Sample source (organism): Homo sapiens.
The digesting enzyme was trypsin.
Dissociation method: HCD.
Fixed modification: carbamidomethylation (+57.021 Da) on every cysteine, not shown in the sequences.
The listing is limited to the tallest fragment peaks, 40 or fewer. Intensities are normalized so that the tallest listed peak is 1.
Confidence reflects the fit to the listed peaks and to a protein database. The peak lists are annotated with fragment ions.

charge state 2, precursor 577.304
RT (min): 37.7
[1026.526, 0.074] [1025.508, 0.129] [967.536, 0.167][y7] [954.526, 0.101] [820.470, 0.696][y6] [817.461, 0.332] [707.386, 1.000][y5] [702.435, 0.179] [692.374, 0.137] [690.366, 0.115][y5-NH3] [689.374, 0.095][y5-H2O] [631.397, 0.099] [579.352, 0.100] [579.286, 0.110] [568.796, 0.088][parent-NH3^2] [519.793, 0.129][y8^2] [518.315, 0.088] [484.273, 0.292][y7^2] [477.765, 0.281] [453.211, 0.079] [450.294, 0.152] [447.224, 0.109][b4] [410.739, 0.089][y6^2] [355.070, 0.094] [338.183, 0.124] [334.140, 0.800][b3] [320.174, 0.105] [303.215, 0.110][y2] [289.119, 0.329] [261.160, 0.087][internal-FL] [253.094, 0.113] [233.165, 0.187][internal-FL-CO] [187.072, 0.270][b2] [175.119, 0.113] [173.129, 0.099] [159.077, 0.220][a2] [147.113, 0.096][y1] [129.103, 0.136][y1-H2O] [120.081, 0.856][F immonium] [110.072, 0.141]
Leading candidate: DAFLEQFRK (firm)
Molecular formula: C53H80N14O15; Calculated mass: 1152.5928 Da; Matched intensity: 65%; Source protein: Tubulin gamma-2 chain (TUBG2, Q9NRH3); Position in protein: 402-410; Taxon: Homo sapiens; Precursor neutral mass: 1152.593 Da